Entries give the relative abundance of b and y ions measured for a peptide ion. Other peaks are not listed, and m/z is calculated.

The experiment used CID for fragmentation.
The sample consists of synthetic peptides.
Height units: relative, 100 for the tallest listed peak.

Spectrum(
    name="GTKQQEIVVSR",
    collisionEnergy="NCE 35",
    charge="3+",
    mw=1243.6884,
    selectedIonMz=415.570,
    MZ=np.array([159.076, 175.119, 181.113, 230.648, 262.151, 272.148, 287.171, 336.669, 351.711, 361.219, 393.211, 442.745, 460.288, 492.280, 535.796, 543.289, 573.372, 672.331, 702.414, 785.415]),
    intensity=np.array([3, 2, 2, 11, 17, 4, 9, 13, 2, 69, 65, 35, 100, 9, 3, 21, 22, 13, 2, 7]),
    label=["b2+", "y1+", "y3++", "y4++", "y2+", "b5++", "b3+", "b6++", "y6++", "y3+", "b7++", "b8++", "y4+", "b9++", "b10++", "b5+", "y5+", "b6+", "y6+", "b7+"]
)

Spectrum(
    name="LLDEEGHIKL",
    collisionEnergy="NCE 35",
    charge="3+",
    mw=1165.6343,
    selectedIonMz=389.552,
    MZ=np.array([227.175, 260.197, 284.184, 342.202, 348.706, 373.281, 413.227, 470.740, 471.245, 518.277, 527.282]),
    intensity=np.array([16, 1, 2, 2, 1, 1, 3, 100, 36, 2, 35]),
    label=["b2+", "y2+", "y5++", "b3+", "y6++", "y3+", "y7++", "y8++", "b4+", "b9++", "y9++"]
)

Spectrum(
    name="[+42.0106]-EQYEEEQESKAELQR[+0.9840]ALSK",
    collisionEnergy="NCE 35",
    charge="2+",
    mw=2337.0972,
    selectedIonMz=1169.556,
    MZ=np.array([347.229, 418.266, 463.182, 575.351, 592.225, 616.354, 661.773, 680.875, 697.291, 703.410, 721.268, 761.813, 809.426, 816.494, 818.355, 850.310, 873.947, 938.468, 945.536, 978.369, 996.445, 1016.573, 1020.000, 1052.987, 1084.029, 1096.503, 1107.411, 1144.668, 1194.443, 1231.700, 1322.538, 1360.743, 1393.575, 1488.802, 1522.618, 1617.844, 1635.702, 1746.887, 1763.761, 1875.929, 1920.846, 1991.883]),
    intensity=np.array([1, 82, 18, 16, 35, 2, 13, 3, 5, 12, 17, 20, 3, 24, 14, 21, 2, 8, 15, 11, 9, 23, 11, 8, 51, 20, 100, 14, 19, 32, 7, 12, 32, 13, 63, 17, 44, 1, 22, 1, 5, 2]),
    label=["y3+", "y4+", "b3+", "y5+", "b4+", "y11++", "b10++", "y12++", "b11++", "y6+", "b5+", "b12++", "y14++", "y7+", "b13++", "b6+", "y15++", "y16++", "y8+", "b7+", "b16++", "y9+", "y17++", "b17++", "y18++", "b18++", "b8+", "y10+", "b9+", "y11+", "b10+", "y12+", "b11+", "y13+", "b12+", "y14+", "b13+", "y15+", "b14+", "y16+", "b15+", "b16+"]
)

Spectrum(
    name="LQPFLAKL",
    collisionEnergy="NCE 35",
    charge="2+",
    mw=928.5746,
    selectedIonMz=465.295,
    MZ=np.array([242.150, 260.197, 344.723, 399.747, 408.753, 444.318, 670.392, 688.439, 798.487]),
    intensity=np.array([44, 2, 5, 9, 4, 2, 5, 100, 3]),
    label=["b2+", "y2+", "y6++", "b7++", "y7++", "y4+", "b6+", "y6+", "b7+"]
)

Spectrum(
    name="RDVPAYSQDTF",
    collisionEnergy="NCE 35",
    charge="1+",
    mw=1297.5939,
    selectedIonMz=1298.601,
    MZ=np.array([702.357, 917.448, 928.405, 1027.473, 1032.474, 1133.522]),
    intensity=np.array([1, 4, 3, 4, 100, 4]),
    label=["b6+", "b8+", "y8+", "y9+", "b9+", "b10+"]
)

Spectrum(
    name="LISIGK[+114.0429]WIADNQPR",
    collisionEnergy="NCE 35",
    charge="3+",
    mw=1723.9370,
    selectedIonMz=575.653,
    MZ=np.array([200.619, 227.175, 272.172, 314.207, 315.154, 350.672, 400.230, 407.214, 427.292, 456.769, 484.313, 500.254, 513.311, 514.273, 548.829, 606.343, 621.323, 629.300, 649.834, 663.364, 700.337, 706.376, 726.451, 727.394, 749.892, 806.434, 813.421, 912.530, 999.501, 1025.614]),
    intensity=np.array([2, 17, 8, 5, 1, 2, 3, 4, 2, 2, 2, 10, 4, 11, 3, 6, 3, 20, 44, 1, 37, 10, 4, 9, 100, 11, 4, 5, 2, 2]),
    label=["y3++", "b2+", "y2+", "b3+", "y5++", "y6++", "y3+", "y7++", "b4+", "b7++", "b5+", "y8++", "b8++", "y4+", "b9++", "b10++", "y9++", "y5+", "y10++", "b11++", "y6+", "y11++", "b6+", "b12++", "y12++", "y13++", "y7+", "b7+", "y8+", "b8+"]
)

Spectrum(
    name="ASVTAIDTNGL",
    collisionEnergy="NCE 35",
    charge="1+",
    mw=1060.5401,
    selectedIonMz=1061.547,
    MZ=np.array([359.193, 404.214, 430.230, 519.241, 543.314, 632.325, 658.341, 703.362, 759.388, 804.410, 873.431, 903.478, 930.453, 990.510]),
    intensity=np.array([7, 4, 26, 19, 100, 38, 46, 46, 54, 48, 83, 18, 90, 11]),
    label=["b4+", "y4+", "b5+", "y5+", "b6+", "y6+", "b7+", "y7+", "b8+", "y8+", "b9+", "y9+", "b10+", "y10+"]
)

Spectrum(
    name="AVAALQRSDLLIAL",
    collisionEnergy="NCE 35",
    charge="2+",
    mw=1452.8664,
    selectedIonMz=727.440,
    MZ=np.array([313.187, 316.223, 426.271, 429.307, 456.749, 513.291, 542.391, 554.330, 569.833, 571.351, 606.869, 626.375, 642.388, 657.418, 661.893, 691.922, 710.431, 744.450, 797.463, 912.490, 1025.574, 1028.610, 1138.658, 1212.731, 1251.742]),
    intensity=np.array([2, 7, 5, 7, 2, 12, 3, 3, 81, 3, 3, 100, 5, 2, 97, 7, 14, 2, 2, 3, 22, 2, 40, 2, 5]),
    label=["b4+", "y3+", "b5+", "y4+", "b9++", "b10++", "y5+", "b6+", "b11++", "y10++", "y11++", "b12++", "y12++", "y6+", "b13++", "y13++", "b7+", "y7+", "b8+", "b9+", "b10+", "y9+", "b11+", "y11+", "b12+"]
)

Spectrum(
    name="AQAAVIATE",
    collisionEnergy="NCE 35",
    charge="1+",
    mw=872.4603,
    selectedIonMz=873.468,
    MZ=np.array([271.140, 342.177, 433.229, 441.246, 532.298, 554.330, 603.335, 625.367, 674.372, 726.414]),
    intensity=np.array([1, 3, 6, 28, 7, 73, 5, 86, 7, 100]),
    label=["b3+", "b4+", "y4+", "b5+", "y5+", "b6+", "y6+", "b7+", "y7+", "b8+"]
)